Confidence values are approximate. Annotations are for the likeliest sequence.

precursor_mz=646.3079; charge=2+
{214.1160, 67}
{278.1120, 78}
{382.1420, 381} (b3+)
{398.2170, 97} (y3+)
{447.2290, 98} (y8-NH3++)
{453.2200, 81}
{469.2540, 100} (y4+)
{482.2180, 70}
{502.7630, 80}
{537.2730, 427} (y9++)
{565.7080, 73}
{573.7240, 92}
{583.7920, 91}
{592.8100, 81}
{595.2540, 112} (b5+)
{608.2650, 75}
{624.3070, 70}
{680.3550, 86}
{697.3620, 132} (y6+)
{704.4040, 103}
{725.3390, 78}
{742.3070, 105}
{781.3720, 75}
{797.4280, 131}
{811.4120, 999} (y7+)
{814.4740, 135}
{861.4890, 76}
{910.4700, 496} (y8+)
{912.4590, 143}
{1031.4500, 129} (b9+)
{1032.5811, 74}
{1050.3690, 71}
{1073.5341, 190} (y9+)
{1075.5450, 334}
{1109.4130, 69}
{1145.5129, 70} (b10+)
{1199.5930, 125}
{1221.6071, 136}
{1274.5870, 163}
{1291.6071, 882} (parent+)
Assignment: SMYVNDLAHNK
P(correct): 99%
Mods: none
Cleavages seen: 8 of 10
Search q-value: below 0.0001
From protein: Undecaprenyl-phosphate galactose phosphotransferase/putative colanic acid biosysnthesis UDP-glucose lipid carrier transferase (SAMN05444388_102575, A0A1M5JL24)
Taxon: Flavobacterium johnsoniae
Measured neutral mass: 1290.601 Da
Order not fixed by the main ion series: S1-M2, D6-L7

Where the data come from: Sample organism: Flavobacterium johnsoniae. Proteins were cut into peptides with trypsin. Spectra were acquired on timsTOF Pro.